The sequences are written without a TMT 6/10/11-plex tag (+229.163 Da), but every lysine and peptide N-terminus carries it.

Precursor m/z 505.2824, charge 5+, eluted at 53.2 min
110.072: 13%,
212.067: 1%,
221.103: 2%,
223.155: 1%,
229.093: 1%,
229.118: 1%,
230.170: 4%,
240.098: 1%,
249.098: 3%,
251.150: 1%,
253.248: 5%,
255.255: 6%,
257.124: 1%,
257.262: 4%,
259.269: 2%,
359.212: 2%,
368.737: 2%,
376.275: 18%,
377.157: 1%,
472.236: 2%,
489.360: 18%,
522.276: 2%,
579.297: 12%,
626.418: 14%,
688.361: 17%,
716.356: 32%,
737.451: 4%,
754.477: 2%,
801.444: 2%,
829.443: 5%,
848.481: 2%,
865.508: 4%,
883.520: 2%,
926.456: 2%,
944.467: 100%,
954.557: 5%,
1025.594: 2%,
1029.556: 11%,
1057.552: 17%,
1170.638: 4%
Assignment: EYGHIDILVNNAAEQHLK [0.99]
Modifications: only the fixed ones
Precursor error: +2.4 ppm
Intensity explained: 91%
Bond coverage: 15 of 17
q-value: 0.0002
Protein: NADPH-dependent aldehyde reductase 1 (KIW84_040221, A0A9D4X4R2)
Location: 123-140
Stretches of unproven order: V9-N11
Peaks accounted for:
110.072: 13% [imm. H],
212.067: 1% [n/a],
221.103: 2% [n/a],
223.155: 1% [internal HI-CO],
229.093: 1% [internal NN],
229.118: 1% [internal ID],
230.170: 4% [whole tag],
240.098: 1% [n/a],
249.098: 3% [n/a],
251.150: 1% [internal HI],
253.248: 5% [n/a],
255.255: 6% [n/a],
257.124: 1% [internal NAA],
257.262: 4% [n/a],
259.269: 2% [n/a],
359.212: 2% [b1],
368.737: 2% [n/a],
376.275: 18% [y1],
377.157: 1% [n/a],
472.236: 2% [n/a],
489.360: 18% [y2],
522.276: 2% [b2],
579.297: 12% [b3],
626.418: 14% [y3],
688.361: 17% [a4],
716.356: 32% [b4],
737.451: 4% [y4-NH3],
754.477: 2% [y4],
801.444: 2% [a5],
829.443: 5% [b5],
848.481: 2% [n/a],
865.508: 4% [y5-H2O],
883.520: 2% [y5],
926.456: 2% [b6-H2O],
944.467: 100% [b6],
954.557: 5% [y6],
1025.594: 2% [y7],
1029.556: 11% [a7],
1057.552: 17% [b7],
1170.638: 4% [b8]

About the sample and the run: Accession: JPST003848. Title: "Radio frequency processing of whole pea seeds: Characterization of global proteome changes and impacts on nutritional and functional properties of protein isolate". The sample analysed here came from Lathyrus oleraceus subsp. oleraceus. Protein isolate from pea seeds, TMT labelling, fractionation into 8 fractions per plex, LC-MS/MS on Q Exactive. Sample details: material: seed protein isolate. Peptides were produced with trypsin as the protease. Spectra from Q Exactive.